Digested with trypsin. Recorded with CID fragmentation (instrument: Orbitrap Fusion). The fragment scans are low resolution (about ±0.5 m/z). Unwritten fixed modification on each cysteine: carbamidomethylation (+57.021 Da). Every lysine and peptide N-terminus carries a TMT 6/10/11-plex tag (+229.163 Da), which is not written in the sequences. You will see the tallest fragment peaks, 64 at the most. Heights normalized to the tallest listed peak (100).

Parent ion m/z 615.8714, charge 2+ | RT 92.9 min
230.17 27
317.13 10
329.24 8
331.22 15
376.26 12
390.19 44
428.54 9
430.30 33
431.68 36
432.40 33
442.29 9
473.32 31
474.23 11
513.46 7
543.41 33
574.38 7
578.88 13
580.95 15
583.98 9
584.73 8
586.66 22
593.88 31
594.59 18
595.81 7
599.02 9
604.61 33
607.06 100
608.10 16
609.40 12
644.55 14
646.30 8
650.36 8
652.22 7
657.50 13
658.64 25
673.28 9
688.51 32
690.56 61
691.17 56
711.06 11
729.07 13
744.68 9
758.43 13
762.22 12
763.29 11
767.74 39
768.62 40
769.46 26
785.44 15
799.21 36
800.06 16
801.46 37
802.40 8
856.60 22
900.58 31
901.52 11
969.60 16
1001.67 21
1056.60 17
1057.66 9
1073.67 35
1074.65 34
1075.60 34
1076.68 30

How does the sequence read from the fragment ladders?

Neutral precursor mass: 1229.728 Da, from m/z 615.8714 at charge 2+.

y ladder (C-terminus first), start = water + proton (19.018):
y2 331.22: +312.20 = possibly R + R
y4 543.41: +212.19 = a gap consistent with D + P, or L/I + V
y6 801.46: +258.05 = possibly E + E
The whole peptide (MH+) lies 429.28 above the last y ion, matching a gap consistent with A + E, or L/I + S, or T + V, after taking off the terminal +229.16

b series, reading in from the N-terminus, initial value a proton (1.007):
b1 317.13: +316.12 = S with the terminal +229.16
b? 688.51: +371.38 = an open gap
b? 900.58: +212.07 = a gap consistent with D + P, or L/I + V
b? 1056.60: +156.02 = R
From the final b ion to the whole peptide (MH+ minus water): 156.12 = R

Joining the ladders at b 317.13 and y 801.46: 113.15 = L/I

Partial sequence: SL(258.05 Da)(212.07 Da)RR. I and L are not distinguished.

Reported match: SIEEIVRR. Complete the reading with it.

Gap 258.05 -> EE (258.085)
Gap 212.07 -> IV (212.152)
Its calculated mass is 1229.729 Da, and the precursor gives 1229.728.

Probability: 0.95
Interpreted peaks: 317.13 b1; 331.22 y2; 430.30 y3 or b2; 543.41 y4; 607.06 prec-H2O^2; 688.51 b4; 801.46 y6; 802.40 y6 iso1; 900.58 b6; 901.52 b6 iso1; 1056.60 b7; 1057.66 b7 iso1